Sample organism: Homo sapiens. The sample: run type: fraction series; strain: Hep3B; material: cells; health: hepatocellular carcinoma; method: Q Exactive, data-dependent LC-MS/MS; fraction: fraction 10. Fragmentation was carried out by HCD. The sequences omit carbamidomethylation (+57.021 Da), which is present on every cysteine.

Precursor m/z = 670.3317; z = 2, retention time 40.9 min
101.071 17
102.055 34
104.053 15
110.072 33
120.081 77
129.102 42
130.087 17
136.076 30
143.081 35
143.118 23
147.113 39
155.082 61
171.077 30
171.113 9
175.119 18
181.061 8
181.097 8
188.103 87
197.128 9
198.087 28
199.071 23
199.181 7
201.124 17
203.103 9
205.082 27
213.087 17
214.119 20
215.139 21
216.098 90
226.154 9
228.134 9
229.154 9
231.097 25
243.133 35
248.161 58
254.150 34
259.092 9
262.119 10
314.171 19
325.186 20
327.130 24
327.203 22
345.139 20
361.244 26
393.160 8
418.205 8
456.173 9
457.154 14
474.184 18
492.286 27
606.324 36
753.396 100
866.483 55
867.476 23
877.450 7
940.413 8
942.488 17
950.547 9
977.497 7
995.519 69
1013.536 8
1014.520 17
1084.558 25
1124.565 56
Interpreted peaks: 147.113 [y1] | 248.161 [y2] | 361.244 [y3] | 492.286 [y4] | 606.324 [y5] | 753.396 [y6] | 866.483 [y7] | 995.519 [y8] | 1124.565 [y9] | 216.098 [b2] | 345.139 [b3] | 474.184 [b4] | 129.102 [y1-H2O] | 130.087 [y1-NH3] | 198.087 [b2-H2O] | 199.071 [b2-NH3] | 327.130 [b3-H2O] | 456.173 [b4-H2O] | 457.154 [b4-NH3] | 188.103 [a2] | 197.128 [internal LT-H2O] | 203.103 [internal TE-CO] | 213.087 [internal TE-H2O] | 215.139 [internal LT] | 231.097 [internal TE] | 243.133 [internal EI] | 259.092 [internal EE] | 262.119 [internal FN] | 393.160 [internal FNM] | 102.055 [immonium E] | 104.053 [immonium M] | 120.081 [immonium F]
Peptide call: NTEEIFNMLTK
ID confidence: very high, 99%
Modifications: none
Formula: C58H94N14O20S
Theoretical neutral mass: 1338.6490 Da
Intensity explained: 65%
Taxon: Homo sapiens
Neutral mass: 1338.649 Da
Order not fixed by the main ion series: N1-T2